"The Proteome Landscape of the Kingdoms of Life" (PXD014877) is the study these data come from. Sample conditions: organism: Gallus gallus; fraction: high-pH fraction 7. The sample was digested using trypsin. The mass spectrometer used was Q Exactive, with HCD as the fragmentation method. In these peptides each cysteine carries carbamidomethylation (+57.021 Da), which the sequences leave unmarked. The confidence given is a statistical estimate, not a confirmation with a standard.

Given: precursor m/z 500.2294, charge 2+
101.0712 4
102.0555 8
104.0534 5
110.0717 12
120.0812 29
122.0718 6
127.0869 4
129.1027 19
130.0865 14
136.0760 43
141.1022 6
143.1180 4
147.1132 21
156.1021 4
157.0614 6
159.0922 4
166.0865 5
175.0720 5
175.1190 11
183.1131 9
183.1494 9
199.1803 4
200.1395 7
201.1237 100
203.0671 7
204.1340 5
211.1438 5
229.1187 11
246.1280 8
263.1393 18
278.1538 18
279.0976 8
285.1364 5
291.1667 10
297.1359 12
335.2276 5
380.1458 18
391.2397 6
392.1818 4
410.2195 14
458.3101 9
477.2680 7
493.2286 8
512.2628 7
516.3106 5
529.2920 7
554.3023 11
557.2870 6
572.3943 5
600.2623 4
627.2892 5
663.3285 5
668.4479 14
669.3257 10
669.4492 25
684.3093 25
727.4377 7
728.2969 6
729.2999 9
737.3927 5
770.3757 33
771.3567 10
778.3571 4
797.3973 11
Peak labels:
175.1190  y1
512.2628  y3
627.2892  y4
684.3093  y5
797.3973  y6
203.0671  b2
175.0720  a2
120.0812  imm F
159.0922  imm W
Likeliest peptide: SDIGDW[+3.9949]FR
Confidence: 20%
Not ruled out: SDLGDW[+3.9949]FR (20%)
Measured neutral mass: 998.444 Da